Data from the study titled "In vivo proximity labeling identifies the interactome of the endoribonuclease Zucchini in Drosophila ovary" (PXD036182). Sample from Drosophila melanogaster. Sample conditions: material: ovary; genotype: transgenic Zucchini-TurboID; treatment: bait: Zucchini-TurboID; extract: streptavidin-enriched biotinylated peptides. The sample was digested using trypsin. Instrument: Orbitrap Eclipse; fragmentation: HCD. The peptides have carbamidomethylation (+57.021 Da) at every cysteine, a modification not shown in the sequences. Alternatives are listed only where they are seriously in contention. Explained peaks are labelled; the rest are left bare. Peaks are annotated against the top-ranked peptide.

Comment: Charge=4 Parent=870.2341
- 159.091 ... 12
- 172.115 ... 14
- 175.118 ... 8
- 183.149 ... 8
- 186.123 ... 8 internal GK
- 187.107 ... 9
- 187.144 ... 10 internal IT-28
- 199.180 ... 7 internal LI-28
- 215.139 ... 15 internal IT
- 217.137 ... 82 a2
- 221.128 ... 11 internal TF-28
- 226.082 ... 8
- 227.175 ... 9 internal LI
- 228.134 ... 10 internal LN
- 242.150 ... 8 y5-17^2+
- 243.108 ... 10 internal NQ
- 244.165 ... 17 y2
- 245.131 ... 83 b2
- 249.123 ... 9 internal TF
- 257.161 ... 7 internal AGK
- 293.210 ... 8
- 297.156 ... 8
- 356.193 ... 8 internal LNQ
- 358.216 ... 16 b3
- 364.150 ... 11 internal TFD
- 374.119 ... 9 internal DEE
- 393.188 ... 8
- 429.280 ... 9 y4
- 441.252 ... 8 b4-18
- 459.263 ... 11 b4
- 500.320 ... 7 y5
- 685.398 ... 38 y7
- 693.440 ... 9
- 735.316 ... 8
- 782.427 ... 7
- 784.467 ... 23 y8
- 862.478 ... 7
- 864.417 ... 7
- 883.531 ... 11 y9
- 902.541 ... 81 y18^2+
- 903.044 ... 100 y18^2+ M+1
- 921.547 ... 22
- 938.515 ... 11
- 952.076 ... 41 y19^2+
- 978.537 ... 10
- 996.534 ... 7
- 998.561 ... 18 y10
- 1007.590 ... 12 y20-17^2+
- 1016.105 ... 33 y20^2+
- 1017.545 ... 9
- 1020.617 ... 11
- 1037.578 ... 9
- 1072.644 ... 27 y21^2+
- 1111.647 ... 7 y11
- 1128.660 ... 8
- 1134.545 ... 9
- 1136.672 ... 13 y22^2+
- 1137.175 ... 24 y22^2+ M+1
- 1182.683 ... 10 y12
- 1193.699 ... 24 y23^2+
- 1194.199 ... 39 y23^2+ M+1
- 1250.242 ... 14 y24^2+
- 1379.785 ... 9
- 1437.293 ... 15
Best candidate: MLITFDEELNQLQVPVRVGIAIDVVGQAGKPK, 99%
Matched intensity: 78%; Backbone bonds with an ion: 19 of 31; Protein: 26S proteasome non-ATPase regulatory subunit 2 (Rpn1, Q9VW54); Residues: 840-871; Taxon: Drosophila melanogaster; Observed mass: 3476.907 Da; Order not shown by the fragments: M1-L2, F5-E8, P15-I20, G26-Q27, G29-K30, P31-K32